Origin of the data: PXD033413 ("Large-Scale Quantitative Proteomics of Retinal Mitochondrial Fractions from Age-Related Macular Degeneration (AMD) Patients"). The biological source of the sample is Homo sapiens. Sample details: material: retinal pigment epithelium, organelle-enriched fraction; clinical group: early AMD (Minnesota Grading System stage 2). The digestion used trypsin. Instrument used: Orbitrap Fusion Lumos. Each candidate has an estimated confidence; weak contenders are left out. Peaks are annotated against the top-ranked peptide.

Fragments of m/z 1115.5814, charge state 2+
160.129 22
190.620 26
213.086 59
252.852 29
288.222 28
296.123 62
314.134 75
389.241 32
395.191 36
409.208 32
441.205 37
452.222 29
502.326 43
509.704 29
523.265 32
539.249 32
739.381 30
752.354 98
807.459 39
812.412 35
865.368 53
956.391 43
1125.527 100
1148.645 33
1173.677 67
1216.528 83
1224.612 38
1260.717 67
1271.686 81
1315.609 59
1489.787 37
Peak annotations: 314.134 = b3 | 1260.717 = y12 | 1173.677 = y11 | 296.123 = b3-H2O | 213.086 = b2 | 502.326 = y4 | 807.459 = y7 | 1489.787 = y14 | 395.191 = b4-H2O | 389.241 = y3 | 539.249 = b6-H2O
Interpretation: PDTVGSALNDSPVGLAAYILEK, probability 0.90
PTMs: none
Molecular formula: C99H160N24O34
Calculated mass: 2229.1529 Da
Precursor mass error: -2.1 ppm
Explained intensity: 37%
Bonds covered: 8 of 21
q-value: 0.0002
Protein: Epoxide hydrolase 1 (EPHX1, P07099)
Protein positions: 307-328
Organism: Homo sapiens
Precursor neutral mass: 2229.148 Da
Stretches of unproven order: P1-D2, V4-L8, N9-D10, P12-L15, A16-Y18, L20-K22